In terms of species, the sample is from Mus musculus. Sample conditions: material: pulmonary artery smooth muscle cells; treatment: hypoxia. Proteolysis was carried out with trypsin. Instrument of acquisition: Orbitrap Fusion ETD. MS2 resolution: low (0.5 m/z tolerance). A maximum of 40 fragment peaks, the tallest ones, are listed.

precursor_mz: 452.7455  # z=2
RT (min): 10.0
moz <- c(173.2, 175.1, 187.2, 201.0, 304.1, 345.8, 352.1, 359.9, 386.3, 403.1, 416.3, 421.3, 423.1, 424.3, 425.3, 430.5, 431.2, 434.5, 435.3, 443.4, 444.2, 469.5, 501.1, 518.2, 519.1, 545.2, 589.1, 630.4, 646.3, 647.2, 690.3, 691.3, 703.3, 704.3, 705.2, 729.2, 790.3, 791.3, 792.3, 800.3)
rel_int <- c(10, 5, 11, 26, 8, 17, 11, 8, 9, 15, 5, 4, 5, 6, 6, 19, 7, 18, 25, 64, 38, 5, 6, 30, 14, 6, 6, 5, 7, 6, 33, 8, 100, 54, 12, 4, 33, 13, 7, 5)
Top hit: VTVSSAQGR [high, 99%]
Molecular formula: C36H65N13O14 | Theoretical neutral mass: 903.4774 Da | Precursor error: -1.0 ppm | Cleavages seen: 5 of 8 | Order not fixed by the main ion series: V3-S4, S5-A6, Q7-G8
Labelled peaks:
173.2,a2
175.1,y1
201.0,b2
403.1,y8++
443.4,p-H2O++
518.2,y5
545.2,b6
704.3,y7
705.2,y7 isotope